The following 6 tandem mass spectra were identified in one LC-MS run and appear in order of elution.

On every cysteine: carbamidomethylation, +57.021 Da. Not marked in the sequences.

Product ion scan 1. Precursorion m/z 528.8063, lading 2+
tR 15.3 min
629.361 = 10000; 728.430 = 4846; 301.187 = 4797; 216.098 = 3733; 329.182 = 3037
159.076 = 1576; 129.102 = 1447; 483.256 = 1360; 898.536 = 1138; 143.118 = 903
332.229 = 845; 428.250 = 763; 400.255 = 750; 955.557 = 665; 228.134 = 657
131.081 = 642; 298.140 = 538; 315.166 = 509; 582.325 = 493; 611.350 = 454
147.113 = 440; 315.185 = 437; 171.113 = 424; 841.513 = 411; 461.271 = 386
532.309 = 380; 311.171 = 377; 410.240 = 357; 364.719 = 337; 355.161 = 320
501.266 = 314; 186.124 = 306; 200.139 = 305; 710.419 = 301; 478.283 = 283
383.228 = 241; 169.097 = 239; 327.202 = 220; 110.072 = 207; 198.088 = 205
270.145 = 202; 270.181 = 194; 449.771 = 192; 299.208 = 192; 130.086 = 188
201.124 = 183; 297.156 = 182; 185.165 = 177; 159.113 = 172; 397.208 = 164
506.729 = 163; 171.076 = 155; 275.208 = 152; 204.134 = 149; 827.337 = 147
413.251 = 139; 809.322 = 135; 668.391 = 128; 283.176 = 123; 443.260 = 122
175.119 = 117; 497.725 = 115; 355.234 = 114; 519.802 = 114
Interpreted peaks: y1+ +K = 147.113 | y2+ +K = 275.208 | y3+ +G = 332.229 | y4+ +E = 461.271 | y5+ +A = 532.309 | y6+ +P = 629.361 | y6++ = 315.185 | y7+ +V = 728.430 | y7++ = 364.719 | y8+ +I = 841.513 | y9+ +G = 898.536 | y9++ = 449.771 | y10+ +G = 955.557 | y10++ = 478.283 | b2+ +TG = 159.076 | b3+ +G = 216.098 | b4+ +I = 329.182 | b5+ +V = 428.250 | y1-H2O+ = 129.102 | y1-NH3+ = 130.086 | y4-H2O+ = 443.260 | y6-H2O+ = 611.350 | y7-H2O+ = 710.419 | b3-H2O+ = 198.088 | b4-H2O+ = 311.171 | b5-H2O+ = 410.240 | a2+ = 131.081 | a4+ = 301.187 | a5+ = 400.255 | precursor-H2O++ = 519.802 | int. GI-CO = 143.118 | int. PA = 169.097 | int. GI = 171.113 | int. GK = 186.124 | int. GGI = 228.134 | int. GIV = 270.181 | int. EGK-H2O = 297.156 | int. PAE = 298.140 | int. EGK = 315.166 | int. GGIV = 327.202 | int. PAEG = 355.161 | int. VPAE = 397.208 | int. PAEGK = 483.256
Candidate: TGGIVPAEGKK
Certainty: secure, 99%
Molecular formula: C46H81N13O15
Monoisotopic mass: 1055.5975 Da
Taxon: Phaffia rhodozyma
Measured neutral mass: 1055.598 Da

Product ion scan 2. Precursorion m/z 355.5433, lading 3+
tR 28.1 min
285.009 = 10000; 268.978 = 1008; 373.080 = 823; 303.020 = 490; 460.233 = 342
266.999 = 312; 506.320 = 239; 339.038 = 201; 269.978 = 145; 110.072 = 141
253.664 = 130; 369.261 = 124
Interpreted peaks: y4+ = 460.233 | b3+ +RLV = 369.261 | b4+ +H = 506.320 | b4++ = 253.664 | imm(H) = 110.072
Candidate: RLVHVPMGR
Certainty: probable, 90%
Molecular formula: C46H81N17O10S
Monoisotopic mass: 1063.6073 Da
Taxon: Phaffia rhodozyma
Measured neutral mass: 1063.608 Da

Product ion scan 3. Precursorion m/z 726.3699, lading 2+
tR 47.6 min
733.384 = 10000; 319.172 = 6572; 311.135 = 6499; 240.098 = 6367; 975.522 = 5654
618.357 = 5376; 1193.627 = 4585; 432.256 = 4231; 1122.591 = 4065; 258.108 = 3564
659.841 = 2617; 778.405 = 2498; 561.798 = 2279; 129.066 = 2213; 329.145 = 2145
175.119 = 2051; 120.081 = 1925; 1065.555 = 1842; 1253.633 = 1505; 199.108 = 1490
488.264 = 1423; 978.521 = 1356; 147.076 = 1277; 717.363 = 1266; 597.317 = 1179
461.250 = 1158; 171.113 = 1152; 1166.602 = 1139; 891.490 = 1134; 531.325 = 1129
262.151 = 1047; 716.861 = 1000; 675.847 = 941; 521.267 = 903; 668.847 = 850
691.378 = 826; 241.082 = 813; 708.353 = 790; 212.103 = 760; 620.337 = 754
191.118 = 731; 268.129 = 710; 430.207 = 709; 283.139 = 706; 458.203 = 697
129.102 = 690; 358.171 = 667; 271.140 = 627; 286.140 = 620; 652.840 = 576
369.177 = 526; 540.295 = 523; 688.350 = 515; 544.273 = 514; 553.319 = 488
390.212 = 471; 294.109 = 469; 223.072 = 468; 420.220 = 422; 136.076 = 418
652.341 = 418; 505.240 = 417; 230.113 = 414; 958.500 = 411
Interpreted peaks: y1+ +R = 175.119 | y2+ +S = 262.151 | y4+ +GT = 420.220 | y5+ +T = 521.267 | y6+ +V = 620.337 | y7+ +A = 691.378 | y8+ +S = 778.405 | y9+ +L = 891.490 | y10+ +S = 978.521 | y11+ +S = 1065.555 | y12+ +T = 1166.602 | y13+ +S = 1253.633 | y14++ +P = 675.847 | b2+ +TP = 199.108 | b3+ +S = 286.140 | b3-H2O+ = 268.129 | b4-H2O+ = 369.177 | a2+ = 171.113 | precursor-H2O++ = 717.363
Candidate: TPSTSSLSAVTGTSR
Certainty: secure, 99%
Molecular formula: C58H102N18O25
Monoisotopic mass: 1450.7264 Da
Taxon: Phaffia rhodozyma
Measured neutral mass: 1450.725 Da

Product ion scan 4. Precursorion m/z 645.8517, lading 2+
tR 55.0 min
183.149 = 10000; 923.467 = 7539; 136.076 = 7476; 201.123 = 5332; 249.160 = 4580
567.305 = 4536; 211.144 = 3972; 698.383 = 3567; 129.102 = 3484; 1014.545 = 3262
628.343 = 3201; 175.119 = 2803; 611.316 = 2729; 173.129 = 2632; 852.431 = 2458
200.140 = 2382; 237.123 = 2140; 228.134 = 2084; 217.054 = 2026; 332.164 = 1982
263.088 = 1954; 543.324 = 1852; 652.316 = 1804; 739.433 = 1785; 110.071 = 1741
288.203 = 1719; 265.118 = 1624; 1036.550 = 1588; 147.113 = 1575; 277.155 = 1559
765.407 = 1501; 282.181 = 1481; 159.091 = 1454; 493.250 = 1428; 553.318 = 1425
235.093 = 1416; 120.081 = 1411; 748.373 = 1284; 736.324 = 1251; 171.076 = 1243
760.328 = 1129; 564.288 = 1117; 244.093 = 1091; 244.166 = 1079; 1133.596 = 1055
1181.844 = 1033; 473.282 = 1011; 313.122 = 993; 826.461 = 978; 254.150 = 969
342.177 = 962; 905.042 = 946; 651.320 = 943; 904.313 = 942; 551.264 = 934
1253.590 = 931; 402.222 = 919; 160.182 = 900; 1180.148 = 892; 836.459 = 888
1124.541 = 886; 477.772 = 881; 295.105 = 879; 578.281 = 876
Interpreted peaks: y1+ +K = 147.113 | y5+ = 551.264 | y6+ +T = 652.316 | y8+ +SL = 852.431 | y9+ +A = 923.467 | y10+ +I = 1036.550 | y11+ +P = 1133.596 | y11++ = 567.305 | b3+ +GVP = 254.150 | b8+ = 739.433 | b11+ +TSS = 1014.545 | y7-NH3+ = 748.373 | a2+ = 129.102 | int. PIA = 282.181
Candidate: GVPIASLTTSSEK via the M+1 peak
Certainty: probable, 90%
Molecular formula: C55H96N14O21
Monoisotopic mass: 1288.6874 Da
Measured neutral mass: 1289.689 Da (M+1 peak)

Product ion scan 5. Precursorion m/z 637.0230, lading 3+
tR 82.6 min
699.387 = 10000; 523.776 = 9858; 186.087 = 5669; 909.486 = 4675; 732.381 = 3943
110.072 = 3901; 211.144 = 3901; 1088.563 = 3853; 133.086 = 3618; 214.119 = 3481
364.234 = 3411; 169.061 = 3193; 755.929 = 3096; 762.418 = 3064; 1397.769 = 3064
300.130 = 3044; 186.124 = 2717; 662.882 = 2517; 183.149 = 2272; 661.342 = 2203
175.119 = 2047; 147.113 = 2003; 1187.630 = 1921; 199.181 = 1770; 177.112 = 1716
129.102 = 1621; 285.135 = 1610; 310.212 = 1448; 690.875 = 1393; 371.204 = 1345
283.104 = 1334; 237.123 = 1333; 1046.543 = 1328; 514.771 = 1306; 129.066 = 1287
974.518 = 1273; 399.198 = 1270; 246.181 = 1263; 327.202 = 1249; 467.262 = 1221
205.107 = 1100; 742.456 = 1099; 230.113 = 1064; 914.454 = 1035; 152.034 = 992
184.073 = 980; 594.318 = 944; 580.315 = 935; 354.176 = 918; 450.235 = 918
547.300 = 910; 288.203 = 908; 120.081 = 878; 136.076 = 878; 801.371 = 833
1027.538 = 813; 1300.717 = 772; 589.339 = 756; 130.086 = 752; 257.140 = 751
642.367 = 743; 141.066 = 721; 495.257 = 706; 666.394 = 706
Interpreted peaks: y1+ +R = 175.119 | y2+ +L = 288.203 | y4+ +CV = 547.300 | y5+ +N = 661.342 | y6+ +A = 732.381 | y7+ +K(+114.04) = 974.518 | y8+ +N = 1088.563 | y9+ +V = 1187.630 | y9++ = 594.318 | y10+ +L = 1300.717 | y11+ +P = 1397.769 | y11++ = 699.387 | y12++ +L = 755.929 | b2+ +GQ = 186.087 | b3+ +N = 300.130 | b4+ +V = 399.198 | b10++ = 589.339 | y11-NH3++ = 690.875 | b2-NH3+ = 169.061 | b3-NH3+ = 283.104 | b5-NH3+ = 495.257 | a4+ = 371.204 | int. VLP = 310.212 | int. NVL = 327.202 | int. PLVNK(+114.04) = 666.394
Candidate: GQNVLPLVNK(+114.04)ANCVLR
Certainty: probable, 90%
Molecular formula: C81H141N27O24S
Monoisotopic mass: 1908.0363 Da
Taxon: Phaffia rhodozyma
Measured neutral mass: 1908.047 Da

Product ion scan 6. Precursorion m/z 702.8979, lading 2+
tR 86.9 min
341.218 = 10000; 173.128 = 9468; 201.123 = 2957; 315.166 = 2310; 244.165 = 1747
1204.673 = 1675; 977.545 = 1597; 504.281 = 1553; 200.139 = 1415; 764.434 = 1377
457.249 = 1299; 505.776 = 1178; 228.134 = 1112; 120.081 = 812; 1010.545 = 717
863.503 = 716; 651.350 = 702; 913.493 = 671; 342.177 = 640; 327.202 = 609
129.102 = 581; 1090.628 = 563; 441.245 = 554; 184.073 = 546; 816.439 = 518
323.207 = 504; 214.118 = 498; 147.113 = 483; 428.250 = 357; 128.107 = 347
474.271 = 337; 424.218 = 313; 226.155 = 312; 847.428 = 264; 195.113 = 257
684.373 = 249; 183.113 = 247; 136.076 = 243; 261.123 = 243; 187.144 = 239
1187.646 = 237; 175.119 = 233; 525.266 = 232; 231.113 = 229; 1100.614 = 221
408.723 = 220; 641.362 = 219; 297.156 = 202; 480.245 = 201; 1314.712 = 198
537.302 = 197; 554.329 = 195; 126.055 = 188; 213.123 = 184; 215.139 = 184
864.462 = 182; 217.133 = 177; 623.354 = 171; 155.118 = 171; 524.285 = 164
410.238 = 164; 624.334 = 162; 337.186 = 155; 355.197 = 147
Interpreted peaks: y1+ +K = 147.113 | y2+ +P = 244.165 | y3+ +P = 341.218 | y4+ +Y = 504.281 | y5+ +F = 651.350 | y6+ +L = 764.434 | y7+ +V = 863.503 | y8+ +N = 977.545 | y9+ +L = 1090.628 | y10+ +N = 1204.673 | b2+ +TV = 201.123 | b3+ +N = 315.166 | b4+ +L = 428.250 | b6+ +NV = 641.362 | y1-H2O+ = 129.102 | y2-H2O+ = 226.155 | y3-H2O+ = 323.207 | y9-NH3++ = 537.302 | y10-NH3+ = 1187.646 | b2-H2O+ = 183.113 | b3-H2O+ = 297.156 | b4-H2O+ = 410.238 | b5-H2O+ = 524.285 | b5-NH3+ = 525.266 | b6-H2O+ = 623.354 | b6-NH3+ = 624.334 | a2+ = 173.128 | int. PP = 195.113 | int. NL-CO = 200.139 | int. VN = 214.118 | int. NL = 228.134 | int. YP = 261.123 | int. VNL = 327.202 | int. NLN = 342.177 | int. VNLN = 441.245 | int. NVLF = 474.271 | imm(F) = 120.081 | imm(Y) = 136.076
Candidate: TVNLNVLFYPPK
Certainty: secure, 99%
Molecular formula: C68H105N15O17
Monoisotopic mass: 1403.7813 Da
Taxon: Phaffia rhodozyma
Measured neutral mass: 1403.781 Da

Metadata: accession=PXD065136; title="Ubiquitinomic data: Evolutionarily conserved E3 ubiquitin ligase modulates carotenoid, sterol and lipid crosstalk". The sample was prepared from Phaffia rhodozyma. The study asks how the E3 ubiquitin ligase PTR1 regulates carotenoid, sterol and lipid metabolism in the astaxanthin-producing yeast Xanthophyllomyces dendrorhous. Ubiquitinated peptides from wild-type strain CBS 6938 cells were compared with those from a PTR1-disrupted mutant. Proteins were extracted from 12 h cultures in urea buffer, alkylated with iodoacetamide, digested with trypsin and desalted on C18. K-ε-GG peptides were enriched by antibody. Analysis used nanoLC C18 on a Q Exactive HF-X in positive mode, DDA top20 with HCD. The sample: strain: CBS 6938; genotype: wild type; material: cells; time: 12 h culture; extract: K-ε-GG ubiquitin remnant peptide enrichment. Digestion enzyme: trypsin. Spectra were recorded on Q Exactive HF-X using HCD fragmentation.